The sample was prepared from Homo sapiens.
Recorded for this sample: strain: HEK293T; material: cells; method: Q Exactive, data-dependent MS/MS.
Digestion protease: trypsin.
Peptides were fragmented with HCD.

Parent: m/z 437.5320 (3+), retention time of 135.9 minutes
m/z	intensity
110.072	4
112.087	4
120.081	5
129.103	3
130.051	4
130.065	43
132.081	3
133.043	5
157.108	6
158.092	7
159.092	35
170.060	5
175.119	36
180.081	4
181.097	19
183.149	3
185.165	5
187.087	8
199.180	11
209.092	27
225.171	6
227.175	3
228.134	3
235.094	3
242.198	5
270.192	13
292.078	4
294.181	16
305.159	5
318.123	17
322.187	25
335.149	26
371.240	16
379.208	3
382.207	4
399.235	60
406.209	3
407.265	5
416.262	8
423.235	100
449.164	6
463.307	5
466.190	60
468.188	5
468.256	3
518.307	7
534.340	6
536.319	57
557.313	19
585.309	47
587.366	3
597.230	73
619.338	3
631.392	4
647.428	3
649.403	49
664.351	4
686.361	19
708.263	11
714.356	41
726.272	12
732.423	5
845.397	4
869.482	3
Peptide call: RLEWEMMC[Carbamidomethyl]R, near certain, 99%
PTMs: carbamidomethylation on C8
Theoretical neutral mass: 1309.5730 Da
Source protein: RRP15-like protein (RRP15, Q9Y3B9)
Position in protein: 139-147
Precursor neutral mass: 1309.574 Da
Peak labels: immonium R-NH3 (112.087), immonium C(cam) (133.043), y1-H2O (157.108), y1-NH3 (158.092), immonium W (159.092), y1 (175.119), a2 (242.198), b2 (270.192), int(MC[Carbamidomethyl]) (292.078), y2-NH3 (318.123), y2 (335.149), a3 (371.240), b3-NH3 (382.207), b3 (399.235), y3-NH3 (449.164), y3 (466.190), b4 (585.309), y4 (597.230), a5 (686.361), y5-H2O (708.263), b5 (714.356), y5 (726.272), b6 (845.397)